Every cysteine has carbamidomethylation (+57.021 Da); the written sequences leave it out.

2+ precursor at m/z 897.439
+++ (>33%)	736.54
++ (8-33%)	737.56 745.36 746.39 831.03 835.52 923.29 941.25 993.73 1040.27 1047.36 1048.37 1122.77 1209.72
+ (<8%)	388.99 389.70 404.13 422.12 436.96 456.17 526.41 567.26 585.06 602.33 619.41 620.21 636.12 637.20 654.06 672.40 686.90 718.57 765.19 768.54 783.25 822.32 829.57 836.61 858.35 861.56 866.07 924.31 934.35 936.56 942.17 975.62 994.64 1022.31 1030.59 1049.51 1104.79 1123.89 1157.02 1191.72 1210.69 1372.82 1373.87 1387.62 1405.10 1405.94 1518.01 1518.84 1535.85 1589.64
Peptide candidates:
* [+42.0106]-SEYYSEGTVPLHTLR (confidence 0.75)
* something unlisted (confidence 0.25)
Observed mass: 1792.863 Da
Fragment matches: b3-H2O 404.13, b3 422.12, y4 526.41, b4-H2O 567.26, b5 672.40, y12 2+ 686.90, y6-H2O 718.57, y6 736.54, y6 isotope 737.56, y13 2+ 768.54, b6-H2O 783.25, y7 835.52, y7 isotope 836.61, b7 858.35, y8 936.56, y9-H2O 975.62, y9 993.73, y9 isotope 994.64, a9 1030.59, y10-H2O 1104.79, y10 1122.77, y10 isotope 1123.89, y11-H2O 1191.72, y11 1209.72, y11 isotope 1210.69, y12 1372.82, y12 isotope 1373.87, y13-H2O 1518.01, y13-NH3 1518.84, y13 1535.85

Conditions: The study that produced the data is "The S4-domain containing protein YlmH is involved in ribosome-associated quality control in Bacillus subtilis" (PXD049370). Sample origin: Bacillus subtilis subsp. subtilis str. 168. The digest was prepared with trypsin. What were the spectra measured on? Q Exactive Plus. Fragments were measured at unit resolution, so match them within 0.5 m/z.